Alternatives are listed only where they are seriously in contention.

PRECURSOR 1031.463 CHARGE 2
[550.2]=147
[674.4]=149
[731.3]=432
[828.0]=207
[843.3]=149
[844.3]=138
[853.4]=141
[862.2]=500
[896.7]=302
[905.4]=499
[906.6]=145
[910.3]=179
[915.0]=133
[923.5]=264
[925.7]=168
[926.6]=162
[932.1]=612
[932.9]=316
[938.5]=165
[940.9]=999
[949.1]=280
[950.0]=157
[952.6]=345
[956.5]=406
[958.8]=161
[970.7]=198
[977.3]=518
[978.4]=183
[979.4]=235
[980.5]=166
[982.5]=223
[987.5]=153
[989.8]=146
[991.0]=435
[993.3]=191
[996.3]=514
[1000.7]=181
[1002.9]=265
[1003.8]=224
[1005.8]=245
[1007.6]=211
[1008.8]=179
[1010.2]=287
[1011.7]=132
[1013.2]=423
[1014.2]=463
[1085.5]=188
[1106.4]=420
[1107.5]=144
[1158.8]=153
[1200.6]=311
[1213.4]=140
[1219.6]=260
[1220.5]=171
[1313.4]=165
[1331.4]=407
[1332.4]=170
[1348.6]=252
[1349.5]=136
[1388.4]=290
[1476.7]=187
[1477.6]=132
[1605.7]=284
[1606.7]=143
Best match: SAGQLEQEIEDMGGHLNAY (99%)
Formula: C86H132N24O33S | Calculated mass: 2060.9109 Da | Intensity explained: 39% | Bond coverage: 12 of 18
Peak labels:
y6: 674.4
y7: 731.3
y9: 977.3
y10: 1106.4
y11: 1219.6
y12: 1348.6
y13: 1476.7
y14: 1605.7
y17(2+): 952.6
b8: 843.3
b9: 956.5
b10: 1085.5
b11: 1200.6
b17(2+): 905.4
b18(2+): 940.9
b9-H2O: 938.5
y9 iso1: 978.4
y10 iso1: 1107.5
y11 iso1: 1220.5
y12 iso1: 1349.5
y13 iso1: 1477.6
y14 iso1: 1606.7

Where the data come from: The digest was prepared with trypsin. For these spectra the fragmentation method was CID. Expect fragment mass errors of up to 0.5 m/z.